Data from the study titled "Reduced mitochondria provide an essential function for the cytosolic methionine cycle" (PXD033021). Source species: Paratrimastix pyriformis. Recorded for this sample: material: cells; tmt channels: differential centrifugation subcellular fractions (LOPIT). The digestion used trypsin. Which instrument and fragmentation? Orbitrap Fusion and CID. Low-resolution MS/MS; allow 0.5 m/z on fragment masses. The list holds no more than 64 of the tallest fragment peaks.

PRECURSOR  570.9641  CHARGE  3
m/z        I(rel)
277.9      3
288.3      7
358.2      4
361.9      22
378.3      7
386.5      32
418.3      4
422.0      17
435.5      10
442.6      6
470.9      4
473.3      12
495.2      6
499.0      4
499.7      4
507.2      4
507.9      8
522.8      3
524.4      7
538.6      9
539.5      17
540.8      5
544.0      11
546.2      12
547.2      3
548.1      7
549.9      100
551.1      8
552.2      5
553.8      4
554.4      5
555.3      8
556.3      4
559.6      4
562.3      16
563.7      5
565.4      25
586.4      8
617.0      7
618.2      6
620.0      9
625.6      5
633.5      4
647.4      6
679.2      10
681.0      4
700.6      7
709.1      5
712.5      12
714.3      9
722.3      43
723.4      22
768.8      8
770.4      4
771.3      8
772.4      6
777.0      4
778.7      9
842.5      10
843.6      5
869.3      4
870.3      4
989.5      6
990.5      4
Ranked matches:
- (+229.16)-QDLQGAM(+15.99)PAHELR, near certain, 99%
Mods: a TMT 6/10/11-plex tag on the N-terminus and oxidation on M7
Chemical formula: C69[13C]4H120N21[15N]O23S
Share of listed intensity explained: 44%
Backbone bonds with an ion: 9 of 12
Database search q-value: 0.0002
Observed mass: 1709.870 Da
Residues the ladder does not order: A9-E11, L12-R13
Ions assigned:
m/z 722.3: y6
m/z 386.5: b5++
m/z 565.4: precursor-H2O+++
m/z 723.4: y6 isotope
m/z 361.9: y6++
m/z 422.0: b6++
m/z 473.3: b2
m/z 712.5: b11++
m/z 544.0: b8++
m/z 435.5: y7++
m/z 842.5: b6
m/z 620.0: y11++
m/z 714.3: b4
m/z 586.4: b3
m/z 771.3: b5
m/z 288.3: y2
m/z 989.5: b7
m/z 843.6: b6 isotope
m/z 470.9: y8++
m/z 358.2: b1
m/z 990.5: b7 isotope